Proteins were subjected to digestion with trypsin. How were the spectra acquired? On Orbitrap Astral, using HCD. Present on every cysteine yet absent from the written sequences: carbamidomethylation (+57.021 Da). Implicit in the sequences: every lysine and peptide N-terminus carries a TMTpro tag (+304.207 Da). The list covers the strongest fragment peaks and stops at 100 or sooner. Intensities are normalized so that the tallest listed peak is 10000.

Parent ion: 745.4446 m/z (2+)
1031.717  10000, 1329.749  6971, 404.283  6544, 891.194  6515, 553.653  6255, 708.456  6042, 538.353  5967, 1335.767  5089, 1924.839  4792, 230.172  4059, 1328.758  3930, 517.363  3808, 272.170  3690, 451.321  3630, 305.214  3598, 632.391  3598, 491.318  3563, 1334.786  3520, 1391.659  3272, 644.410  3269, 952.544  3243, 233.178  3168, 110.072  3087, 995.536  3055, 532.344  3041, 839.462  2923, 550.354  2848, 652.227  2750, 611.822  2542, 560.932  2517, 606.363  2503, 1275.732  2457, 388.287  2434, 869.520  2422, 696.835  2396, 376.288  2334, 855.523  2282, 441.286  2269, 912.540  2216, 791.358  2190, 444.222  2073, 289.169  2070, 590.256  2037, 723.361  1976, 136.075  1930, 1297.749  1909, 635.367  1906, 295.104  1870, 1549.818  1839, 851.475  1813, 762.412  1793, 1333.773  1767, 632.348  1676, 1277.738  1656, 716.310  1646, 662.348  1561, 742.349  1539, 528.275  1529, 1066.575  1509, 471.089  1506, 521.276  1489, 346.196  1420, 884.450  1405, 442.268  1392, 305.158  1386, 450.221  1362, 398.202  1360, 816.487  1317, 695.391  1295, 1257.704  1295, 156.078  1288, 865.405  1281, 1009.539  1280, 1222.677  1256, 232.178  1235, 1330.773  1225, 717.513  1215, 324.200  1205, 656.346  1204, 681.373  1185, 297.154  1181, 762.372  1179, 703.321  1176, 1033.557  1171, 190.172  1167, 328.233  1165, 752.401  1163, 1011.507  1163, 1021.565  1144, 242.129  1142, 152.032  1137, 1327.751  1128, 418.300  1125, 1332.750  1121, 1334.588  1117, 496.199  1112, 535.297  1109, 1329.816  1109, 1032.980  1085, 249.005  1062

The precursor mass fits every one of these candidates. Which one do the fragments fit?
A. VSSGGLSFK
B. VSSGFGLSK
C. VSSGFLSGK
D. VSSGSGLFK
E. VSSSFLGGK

Select B (VSSGFGLSK). b and y ions with a match: 6 for A, 10 for B, 7 for C, 6 for D and 4 for E.

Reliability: 99%
Fragment assignments: 305.214 tag ion; 376.288 a1; 404.283 b1; 451.321 y1; 491.318 b2; 535.297 y8-NH3^2; 538.353 y2; 550.354 a3; 635.367 b4; 708.456 y4; 839.462 b6; 855.523 y5; 912.540 y6; 952.544 b7; 1021.565 b8-H2O